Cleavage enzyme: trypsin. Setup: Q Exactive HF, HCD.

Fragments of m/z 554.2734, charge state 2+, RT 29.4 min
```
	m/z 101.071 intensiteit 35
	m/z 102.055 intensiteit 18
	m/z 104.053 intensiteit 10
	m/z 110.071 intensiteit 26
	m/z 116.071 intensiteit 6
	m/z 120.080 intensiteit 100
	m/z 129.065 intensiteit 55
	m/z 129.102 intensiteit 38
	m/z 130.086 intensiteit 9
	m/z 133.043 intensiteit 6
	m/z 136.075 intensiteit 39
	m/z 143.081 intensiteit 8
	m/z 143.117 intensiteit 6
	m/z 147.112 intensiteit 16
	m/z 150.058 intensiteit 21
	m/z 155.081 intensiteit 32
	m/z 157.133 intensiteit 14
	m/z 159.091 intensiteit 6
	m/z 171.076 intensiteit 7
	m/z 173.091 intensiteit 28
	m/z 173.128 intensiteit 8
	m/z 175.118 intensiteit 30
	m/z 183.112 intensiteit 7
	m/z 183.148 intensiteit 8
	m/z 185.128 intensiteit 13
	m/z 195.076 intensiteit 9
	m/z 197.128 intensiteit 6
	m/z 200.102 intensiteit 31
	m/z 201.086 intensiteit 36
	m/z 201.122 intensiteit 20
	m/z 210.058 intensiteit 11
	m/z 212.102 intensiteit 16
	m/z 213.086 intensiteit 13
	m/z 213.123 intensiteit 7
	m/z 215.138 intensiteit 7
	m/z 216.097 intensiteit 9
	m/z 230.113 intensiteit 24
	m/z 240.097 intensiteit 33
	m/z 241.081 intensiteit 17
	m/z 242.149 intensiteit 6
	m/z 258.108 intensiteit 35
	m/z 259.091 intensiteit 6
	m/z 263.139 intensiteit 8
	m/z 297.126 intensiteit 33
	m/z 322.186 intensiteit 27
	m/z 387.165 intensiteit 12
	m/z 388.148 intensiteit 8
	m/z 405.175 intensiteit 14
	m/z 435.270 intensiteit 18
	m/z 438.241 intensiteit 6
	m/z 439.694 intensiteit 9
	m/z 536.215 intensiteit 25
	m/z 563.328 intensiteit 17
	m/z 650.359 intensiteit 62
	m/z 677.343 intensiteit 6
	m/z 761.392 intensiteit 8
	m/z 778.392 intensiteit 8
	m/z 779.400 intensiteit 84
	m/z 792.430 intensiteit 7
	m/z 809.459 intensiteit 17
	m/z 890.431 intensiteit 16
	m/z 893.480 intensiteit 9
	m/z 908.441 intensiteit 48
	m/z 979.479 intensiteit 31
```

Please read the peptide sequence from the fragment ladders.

The neutral mass of the precursor (m/z 554.2734, 2+) is 1106.532 Da.

y fragments, read from the C-terminus, starting with one water and one proton (19.018):
y1 175.118: +156.100 = R
y2 322.186: +147.068 = F
y3 435.270: +113.084 = L/I
y4 563.328: +128.058 = Q
y5 650.359: +87.031 = S
y6 779.400: +129.041 = E
y7 908.441: +129.041 = E
y8 979.479: +71.038 = A
Taking the last y ion from MH+ leaves 128.06 = maybe Q, or A + G; order not shown

b ions: N-terminus first, starting mass one proton (1.007):
b? 129.065: +128.058 = maybe Q, or A + G; order not shown
b? 200.102: +71.037 = A

Together the steps give <128.058>AEESQLFR, with each open stretch written as its mass. L is written for L/I.

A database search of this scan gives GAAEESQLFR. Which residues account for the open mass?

GA accounts for the 128.058 gap (calc. 128.059).
The whole peptide comes to 1106.536 Da, against 1106.532 measured.

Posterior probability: 0.99
Assigned peaks:
101.071: a2+
102.055: immonium E
120.080: immonium F
129.065: b2+
143.081: internal AA
173.091: internal AE-CO
175.118: y1+
200.102: b3+
201.086: internal AE
216.097: internal SQ
241.081: internal EE-H2O
242.149: internal QL
259.091: internal EE
322.186: y2+
435.270: y3+
563.328: y4+
650.359: y5+
761.392: y6-H2O+
779.400: y6+
890.431: y7-H2O+
908.441: y7+
979.479: y8+